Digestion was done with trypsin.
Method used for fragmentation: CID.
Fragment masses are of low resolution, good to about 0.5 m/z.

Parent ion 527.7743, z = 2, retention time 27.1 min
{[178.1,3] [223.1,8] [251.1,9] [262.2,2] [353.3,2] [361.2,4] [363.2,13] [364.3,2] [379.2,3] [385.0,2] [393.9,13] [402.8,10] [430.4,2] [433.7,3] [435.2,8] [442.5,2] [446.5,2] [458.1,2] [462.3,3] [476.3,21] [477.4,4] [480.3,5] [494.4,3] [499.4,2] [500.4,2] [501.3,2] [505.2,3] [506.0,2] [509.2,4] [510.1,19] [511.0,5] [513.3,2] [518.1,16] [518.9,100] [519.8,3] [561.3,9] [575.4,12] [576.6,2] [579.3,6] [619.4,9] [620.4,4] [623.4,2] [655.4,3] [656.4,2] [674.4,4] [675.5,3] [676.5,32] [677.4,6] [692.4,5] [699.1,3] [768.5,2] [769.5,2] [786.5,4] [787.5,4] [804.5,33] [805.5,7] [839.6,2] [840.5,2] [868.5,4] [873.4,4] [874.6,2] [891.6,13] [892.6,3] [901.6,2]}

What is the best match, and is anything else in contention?
1. YSQTVLTDK | 99%

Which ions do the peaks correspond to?
518.9 p-H2O 2+
804.5 y7
676.5 y6
476.3 y4
393.9 y7-H2O 2+
891.6 y8
363.2 y3
575.4 y5
402.8 y7 2+
251.1 b2
561.3 b5-H2O
223.1 a2
805.5 y7 M+1
677.4 y6 M+1
579.3 b5
692.4 b6
480.3 b4
361.2 b3-H2O
477.4 y4 M+1
786.5 y7-H2O
873.4 y8-H2O
674.4 b6-H2O
892.6 y8 M+1
379.2 b3
462.3 b4-H2O
262.2 y2
576.6 y5 M+1
364.3 y3 M+1

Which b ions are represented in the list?
b2, b3, b4, b5 and b6.

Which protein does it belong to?
Acetolactate synthase (SAMN02745229_00035, A0A1M5PNS0, Butyrivibrio fibrisolvens), residues 479 to 487.